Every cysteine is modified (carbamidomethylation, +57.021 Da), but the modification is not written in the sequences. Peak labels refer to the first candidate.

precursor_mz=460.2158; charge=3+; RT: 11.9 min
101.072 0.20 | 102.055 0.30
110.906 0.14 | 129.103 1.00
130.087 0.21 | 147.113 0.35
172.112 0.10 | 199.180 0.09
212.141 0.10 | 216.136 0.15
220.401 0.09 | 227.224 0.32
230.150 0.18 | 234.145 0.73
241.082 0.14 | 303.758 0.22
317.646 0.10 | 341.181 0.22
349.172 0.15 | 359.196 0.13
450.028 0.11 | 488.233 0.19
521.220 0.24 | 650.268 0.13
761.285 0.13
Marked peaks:
y1	147.113
y2	234.145
y3	349.172
y5	521.220
y6	650.268
b2	230.150
b3	359.196
b4	488.233
y1-H2O	129.103
y1-NH3	130.087
y2-H2O	216.136
b2-H2O	212.141
b3-H2O	341.181
imm. Q	101.072
imm. E	102.055
Suggested sequence: TKEELQEGDN[Deamidated]SK - secure
Modified residues: deamidation on N10; Elemental formula: C55H91N15O26; Calculated monoisotopic mass: 1377.6260 Da; Precursor mass error: -0.3 ppm; Share of listed intensity explained: 75%; Taxon: Drosophila melanogaster

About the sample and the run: Sample source (organism): Drosophila melanogaster. Pull-down of protein complexes from Drosophila adult head lysates with GFP-Trap agarose or GST antibody plus Protein A/G agarose; trypsin digestion; LC-MS/MS on Q Exactive; searched against UniProt Drosophila proteins. Sample conditions: extract: affinity pull-down. The proteins had been digested by trypsin. The instrument in this experiment was Q Exactive; ions were fragmented by HCD.